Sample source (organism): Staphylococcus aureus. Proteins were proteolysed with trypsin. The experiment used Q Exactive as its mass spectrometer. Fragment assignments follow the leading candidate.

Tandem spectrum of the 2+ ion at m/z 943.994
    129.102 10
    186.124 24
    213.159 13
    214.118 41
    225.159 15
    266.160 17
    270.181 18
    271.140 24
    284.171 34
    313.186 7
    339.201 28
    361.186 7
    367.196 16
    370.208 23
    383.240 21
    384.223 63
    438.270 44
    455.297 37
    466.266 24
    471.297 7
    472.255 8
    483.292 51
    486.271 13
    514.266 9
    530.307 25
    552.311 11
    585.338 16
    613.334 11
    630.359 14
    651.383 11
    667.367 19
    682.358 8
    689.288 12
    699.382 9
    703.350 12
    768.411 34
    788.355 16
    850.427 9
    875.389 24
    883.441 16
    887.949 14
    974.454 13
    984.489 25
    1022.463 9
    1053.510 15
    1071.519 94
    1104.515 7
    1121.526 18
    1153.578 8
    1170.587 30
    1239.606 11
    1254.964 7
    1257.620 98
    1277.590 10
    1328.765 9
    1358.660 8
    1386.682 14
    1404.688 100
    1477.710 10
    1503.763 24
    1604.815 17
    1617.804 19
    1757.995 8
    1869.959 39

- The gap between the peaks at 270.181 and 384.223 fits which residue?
  gap=114.042; residue=asparagine (N); residue mass=114.043

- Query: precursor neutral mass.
  1885.973 Da, from (m/z − 1.00728) × 2.

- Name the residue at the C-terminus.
  Residue: lysine (K).

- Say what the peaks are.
  284.171: y2; 383.240: y3; 530.307: y4; 667.367: y5; 768.411: y6; 883.441: y7; 984.489: y8; 1071.519: y9; 1170.587: y10; 1257.620: y11; 1404.688: y12; 1503.763: y13; 1617.804: y14; 270.181: b3; 384.223: b4; 483.292: b5; 630.359: b6; 129.102: y1-H2O; 266.160: y2-H2O; 1053.510: y9-H2O; 1239.606: y11-H2O; 1386.682: y12-H2O; 850.427: y15-NH3^2; 367.196: b4-NH3; 466.266: b5-NH3; 613.334: b6-NH3; 699.382: b7-H2O; 455.297: a5; 186.124: int VN-CO; 214.118: int VN; 271.140: int GVN; 313.186: int VNV; 361.186: int NVF; 370.208: int GVNV

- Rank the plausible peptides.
  * LGVNVFSVSTDTHFVHK (firm)

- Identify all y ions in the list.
  y2, y3, y4, y5, y6, y7, y8, y9, y10, y11, y12, y13 and y14.

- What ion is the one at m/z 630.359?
  m/z 630.359 is labelled b6, which refers to the first 6 residues (LGVNVF), charge 1+.

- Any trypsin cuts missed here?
  Missed sites: 0.

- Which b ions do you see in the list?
  b3, b4, b5 and b6.